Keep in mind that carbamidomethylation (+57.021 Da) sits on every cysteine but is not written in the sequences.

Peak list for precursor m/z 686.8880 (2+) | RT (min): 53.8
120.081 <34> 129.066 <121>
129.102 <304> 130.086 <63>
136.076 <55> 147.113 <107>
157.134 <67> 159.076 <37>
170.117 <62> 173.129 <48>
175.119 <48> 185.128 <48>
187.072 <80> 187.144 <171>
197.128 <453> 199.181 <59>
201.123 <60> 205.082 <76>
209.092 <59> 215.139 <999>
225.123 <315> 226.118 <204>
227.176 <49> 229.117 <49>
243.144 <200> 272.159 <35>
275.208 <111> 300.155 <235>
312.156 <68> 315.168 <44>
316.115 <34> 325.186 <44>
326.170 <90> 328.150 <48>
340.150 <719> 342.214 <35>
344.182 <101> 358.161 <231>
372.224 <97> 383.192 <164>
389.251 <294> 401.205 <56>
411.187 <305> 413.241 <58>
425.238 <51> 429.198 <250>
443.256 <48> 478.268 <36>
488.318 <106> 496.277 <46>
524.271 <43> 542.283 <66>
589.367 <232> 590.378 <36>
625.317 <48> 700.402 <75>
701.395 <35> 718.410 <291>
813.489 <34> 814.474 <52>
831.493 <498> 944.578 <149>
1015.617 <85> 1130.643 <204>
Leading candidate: EIDAIIETVNKK (confident, 99%)
Formula: C60H105N15O21 | Precursor error: +0.4 ppm | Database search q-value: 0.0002 | Source protein: Long-chain-fatty-acid--CoA ligase, putative (TDE_0942, Q73P57) | Protein positions: 534-545 | Species: Treponema denticola | Neutral mass: 1371.761 Da
Fragment assignments:
120.081 <34>(unassigned) 129.066 <121>(unassigned)
129.102 <304>(y1-H2O) 130.086 <63>(y1-NH3)
136.076 <55>(unassigned) 147.113 <107>(y1)
157.134 <67>(AI-CO internal) 159.076 <37>(DA-CO internal)
170.117 <62>(unassigned) 173.129 <48>(TV-CO internal)
175.119 <48>(unassigned) 185.128 <48>(AI internal)
187.072 <80>(DA internal) 187.144 <171>(unassigned)
197.128 <453>(unassigned) 199.181 <59>(II-CO internal)
201.123 <60>(TV internal) 205.082 <76>(unassigned)
209.092 <59>(unassigned) 215.139 <999>(a2)
225.123 <315>(b2-H2O) 226.118 <204>(unassigned)
227.176 <49>(II internal) 229.117 <49>(ID internal)
243.144 <200>(NK internal) 272.159 <35>(unassigned)
275.208 <111>(y2) 300.155 <235>(IDA internal)
312.156 <68>(unassigned) 315.168 <44>(TVN internal)
316.115 <34>(unassigned) 325.186 <44>(unassigned)
326.170 <90>(IET-H2O internal) 328.150 <48>(unassigned)
340.150 <719>(b3-H2O) 342.214 <35>(VNK internal)
344.182 <101>(IET internal) 358.161 <231>(b3)
372.224 <97>(y3-NH3) 383.192 <164>(unassigned)
389.251 <294>(y3) 401.205 <56>(a4)
411.187 <305>(b4-H2O) 413.241 <58>(IDAI internal)
425.238 <51>(unassigned) 429.198 <250>(b4)
443.256 <48>(unassigned) 478.268 <36>(unassigned)
488.318 <106>(y4) 496.277 <46>(unassigned)
524.271 <43>(b5-H2O) 542.283 <66>(b5)
589.367 <232>(y5) 590.378 <36>(unassigned)
625.317 <48>(unassigned) 700.402 <75>(y6-H2O)
701.395 <35>(unassigned) 718.410 <291>(y6)
813.489 <34>(y7-H2O) 814.474 <52>(y7-NH3)
831.493 <498>(y7) 944.578 <149>(y8)
1015.617 <85>(y9) 1130.643 <204>(y10)

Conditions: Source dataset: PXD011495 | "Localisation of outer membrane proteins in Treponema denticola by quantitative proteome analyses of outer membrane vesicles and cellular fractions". In terms of species, the sample is from Treponema denticola ATCC 35405. Experimental condition: strain: ATCC 35405. Digestion enzyme: trypsin. Run on Q Exactive.